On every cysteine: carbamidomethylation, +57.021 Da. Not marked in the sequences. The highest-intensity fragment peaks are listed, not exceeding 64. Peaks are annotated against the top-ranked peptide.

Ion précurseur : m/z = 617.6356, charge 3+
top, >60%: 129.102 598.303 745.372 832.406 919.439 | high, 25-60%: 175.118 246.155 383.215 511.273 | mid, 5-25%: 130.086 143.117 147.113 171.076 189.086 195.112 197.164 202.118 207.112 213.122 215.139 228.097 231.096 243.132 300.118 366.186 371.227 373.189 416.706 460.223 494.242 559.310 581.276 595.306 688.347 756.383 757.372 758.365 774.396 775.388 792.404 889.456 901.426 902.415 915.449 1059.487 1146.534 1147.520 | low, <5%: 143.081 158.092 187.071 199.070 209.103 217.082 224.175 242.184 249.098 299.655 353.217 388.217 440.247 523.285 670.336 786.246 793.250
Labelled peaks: y1-NH3+ (158.092), int(ST-H2O) (171.076), y1+ (175.118), int(ST) (189.086), int(ES-H2O) (199.070), int(HA) (209.103), int(LE-CO) (215.139), int(ES) (217.082), b2-H2O+ (224.175), int(TE) (231.096), b2+ (242.184), int(LE) (243.132), y2+ (246.155), y5++ (299.655), b3-H2O+ (353.217), y3-NH3+ (366.186), b3+ (371.227), y6++ (373.189), y3+ (383.215), y7++ (416.706), b4-H2O+ (440.247), y8++ (460.223), y4-NH3+ (494.242), y4+ (511.273), b5+ (559.310), y5-NH3+ (581.276), y5+ (598.303), b6-H2O+ (670.336), b6+ (688.347), y6+ (745.372), b7-H2O+ (757.372), b7-NH3+ (758.365), b7+ (775.388), y7+ (832.406), y8-H2O+ (901.426), y8-NH3+ (902.415), b8-NH3+ (915.449), y8+ (919.439), y9-NH3+ (1059.487), y10-NH3+ (1146.534)
Candidate: KLESTESR[Deamidated]SSFSQHAR
Confidence in the match: almost certain, 99%
Competing matches: none
Modified residues: citrullination on R8
Monoisotopic mass: 1849.8919 Da
Mass error: -3.7 ppm
Explained intensity: 73%
Organism: Homo sapiens

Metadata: Sample species: Homo sapiens. Experimental condition: material: colon mucosa biopsy (sigmoid); clinical group: ulcerative colitis (non-inflamed tissue); method: nanoLC C18, Q Exactive Plus, positive DDA, label-free. Cleavage enzyme: trypsin. The peptide ions were fragmented by HCD.